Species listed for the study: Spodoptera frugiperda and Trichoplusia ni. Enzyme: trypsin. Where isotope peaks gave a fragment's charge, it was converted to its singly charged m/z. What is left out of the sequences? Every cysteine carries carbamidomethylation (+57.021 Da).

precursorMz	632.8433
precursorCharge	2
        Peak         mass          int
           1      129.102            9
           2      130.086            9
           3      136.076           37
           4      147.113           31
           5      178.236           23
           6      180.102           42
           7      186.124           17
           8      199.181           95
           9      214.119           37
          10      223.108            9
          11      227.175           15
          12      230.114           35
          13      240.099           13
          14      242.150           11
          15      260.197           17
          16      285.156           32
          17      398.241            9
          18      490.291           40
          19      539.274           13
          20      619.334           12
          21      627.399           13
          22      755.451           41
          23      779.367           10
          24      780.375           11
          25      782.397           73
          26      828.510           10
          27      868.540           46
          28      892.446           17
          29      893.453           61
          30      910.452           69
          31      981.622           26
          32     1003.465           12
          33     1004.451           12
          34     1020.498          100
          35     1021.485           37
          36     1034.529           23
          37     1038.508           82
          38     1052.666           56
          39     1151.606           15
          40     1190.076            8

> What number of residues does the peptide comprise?
Peptide length = 10 residues.

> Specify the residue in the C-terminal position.
Lysine (K).

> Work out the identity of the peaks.
y1 +K 147.113
y2 +I 260.197
y4 +TE 490.291
y5 +E 619.334
y6 +Y 782.397
y7 +Q 910.452
y8 +Q 1038.508
y9 +L 1151.606
b2 +LL 227.175
y1-H2O 129.102
y1-NH3 130.086
y7-H2O 892.446
y8-H2O 1020.498
y8-NH3 1021.485
a2 199.181
internal LQ 242.150
immonium Y 136.076

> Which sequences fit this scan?
* LLQQYETEIK: high

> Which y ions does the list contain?
y1, y2, y4, y5, y6, y7, y8 and y9.

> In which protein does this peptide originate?
Uncharacterized protein LOC113493354 isoform X1 (LOC113493354, A0A7E5VFM0, Trichoplusia ni), residues 845 to 854; the same sequence is also encoded elsewhere (other genes: 1).

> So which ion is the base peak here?
The peak at m/z 1020.498 comes from y8-H2O, that is, the last 8 residues (QQYETEIK), charge 1+ after loss of water.